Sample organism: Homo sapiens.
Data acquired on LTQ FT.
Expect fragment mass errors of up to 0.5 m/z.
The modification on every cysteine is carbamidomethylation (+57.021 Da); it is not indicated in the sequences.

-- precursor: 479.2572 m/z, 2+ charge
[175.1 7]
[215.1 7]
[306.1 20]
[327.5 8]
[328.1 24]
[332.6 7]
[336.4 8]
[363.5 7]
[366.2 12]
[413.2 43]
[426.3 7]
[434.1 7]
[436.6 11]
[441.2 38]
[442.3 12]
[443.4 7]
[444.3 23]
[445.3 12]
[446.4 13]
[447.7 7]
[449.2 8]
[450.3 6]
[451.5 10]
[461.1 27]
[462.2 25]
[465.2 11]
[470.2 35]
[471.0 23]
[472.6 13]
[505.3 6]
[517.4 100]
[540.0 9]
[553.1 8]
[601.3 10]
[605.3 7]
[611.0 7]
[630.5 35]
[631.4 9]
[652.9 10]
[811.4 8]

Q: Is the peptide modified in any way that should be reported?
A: None.

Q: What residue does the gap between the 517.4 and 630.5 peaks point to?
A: For a gap of 113.1, the match is leucine or isoleucine (L/I), with residue mass 113.1.

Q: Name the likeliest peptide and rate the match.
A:
#1 TPASCLLVP 85%

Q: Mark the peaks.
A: 215.1 = y2, 328.1 = y3, 441.2 = y4, 442.3 = y4 13C, 470.2 = precursor-H2O++, 517.4 = b5, 601.3 = y5, 630.5 = b6, 631.4 = b6 13C

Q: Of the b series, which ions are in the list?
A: b5 and b6.